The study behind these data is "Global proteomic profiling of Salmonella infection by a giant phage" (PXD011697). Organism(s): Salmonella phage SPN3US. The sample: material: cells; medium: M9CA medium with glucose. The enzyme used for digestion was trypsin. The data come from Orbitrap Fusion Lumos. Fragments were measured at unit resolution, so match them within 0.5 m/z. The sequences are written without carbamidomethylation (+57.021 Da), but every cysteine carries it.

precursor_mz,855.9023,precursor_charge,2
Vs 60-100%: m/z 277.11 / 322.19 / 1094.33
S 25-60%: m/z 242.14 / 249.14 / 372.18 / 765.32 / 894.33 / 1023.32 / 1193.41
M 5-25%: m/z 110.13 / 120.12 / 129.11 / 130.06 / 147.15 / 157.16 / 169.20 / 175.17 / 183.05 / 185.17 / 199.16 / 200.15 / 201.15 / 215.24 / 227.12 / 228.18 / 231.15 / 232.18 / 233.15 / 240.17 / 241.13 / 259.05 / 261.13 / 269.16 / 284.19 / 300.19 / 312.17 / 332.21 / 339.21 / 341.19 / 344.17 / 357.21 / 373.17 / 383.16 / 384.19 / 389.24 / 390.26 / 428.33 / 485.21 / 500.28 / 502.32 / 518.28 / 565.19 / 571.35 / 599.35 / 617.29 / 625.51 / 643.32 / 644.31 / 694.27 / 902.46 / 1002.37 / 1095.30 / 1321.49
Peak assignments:
1094.33,y9
277.11,b2
322.19,y2
249.14,a2
1023.32,y8
1193.41,y10
894.33,y7
372.18,b3-H2O
765.32,y6
175.17,y1
120.12,Imm-F
565.19,y4
259.05,b2-H2O
599.35,b5-H2O
518.28,b4
694.27,y5
1095.30,y9 isotope
500.28,b4-H2O
1321.49,y11
157.16,y1-H2O
617.29,b5
Ranking:
- EFIQVAEEAEQDFR | 0.99
Modifications: none; Elemental formula: C75H111N19O27; Intensity explained: 49%; Bond coverage: 11 of 13; Neutral mass: 1709.790 Da; Residues the ladder does not order: E1-F2, Q11-D12